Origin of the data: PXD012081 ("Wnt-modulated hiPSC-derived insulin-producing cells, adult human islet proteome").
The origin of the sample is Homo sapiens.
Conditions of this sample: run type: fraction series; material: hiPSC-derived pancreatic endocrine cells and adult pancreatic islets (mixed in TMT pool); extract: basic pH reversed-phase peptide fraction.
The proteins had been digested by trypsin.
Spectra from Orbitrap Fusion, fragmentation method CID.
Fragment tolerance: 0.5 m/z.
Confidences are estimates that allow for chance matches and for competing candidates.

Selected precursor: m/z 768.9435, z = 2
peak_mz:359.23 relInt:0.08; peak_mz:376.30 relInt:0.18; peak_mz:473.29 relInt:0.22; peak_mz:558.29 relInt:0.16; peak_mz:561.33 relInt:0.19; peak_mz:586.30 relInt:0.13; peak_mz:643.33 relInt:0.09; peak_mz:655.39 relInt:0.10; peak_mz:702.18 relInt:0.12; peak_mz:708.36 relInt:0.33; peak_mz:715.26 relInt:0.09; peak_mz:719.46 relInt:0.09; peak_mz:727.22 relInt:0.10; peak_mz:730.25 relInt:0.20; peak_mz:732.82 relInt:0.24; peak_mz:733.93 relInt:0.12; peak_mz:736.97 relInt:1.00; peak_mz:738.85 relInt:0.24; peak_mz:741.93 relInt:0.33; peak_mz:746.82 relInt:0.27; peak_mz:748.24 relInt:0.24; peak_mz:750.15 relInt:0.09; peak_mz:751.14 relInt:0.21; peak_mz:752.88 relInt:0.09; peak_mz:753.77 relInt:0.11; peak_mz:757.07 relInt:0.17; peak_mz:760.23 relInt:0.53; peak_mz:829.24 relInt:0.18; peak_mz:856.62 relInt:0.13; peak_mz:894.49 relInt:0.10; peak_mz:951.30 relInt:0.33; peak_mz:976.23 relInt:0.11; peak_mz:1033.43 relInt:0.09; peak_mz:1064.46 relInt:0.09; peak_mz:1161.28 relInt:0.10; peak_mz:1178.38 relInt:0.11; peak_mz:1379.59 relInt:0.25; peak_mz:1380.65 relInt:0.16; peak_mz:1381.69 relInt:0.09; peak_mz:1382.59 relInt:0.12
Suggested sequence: [TMT6plex]-ENIGSVFGQK[TMT6plex]
How sure: very strong, 99%
Mods: a TMT 6/10/11-plex tag on the N-terminus and a TMT 6/10/11-plex tag on K10 | Molecular formula: C63[13C]8H115N15[15N]2O20 | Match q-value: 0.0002 | Protein's organism: Homo sapiens | Measured neutral mass: 1535.872 Da | Residues the ladder does not order: none
Ion assignments: [(359.23, "b1"), (376.30, "y1"), (473.29, "b2"), (558.29, "a3"), (561.33, "y3"), (586.30, "b3"), (643.33, "b4"), (708.36, "y4"), (730.25, "b5"), (760.23, "parent-H2O^2+"), (829.24, "b6"), (894.49, "y6"), (951.30, "y7"), (1033.43, "b8"), (1064.46, "y8"), (1178.38, "y9")]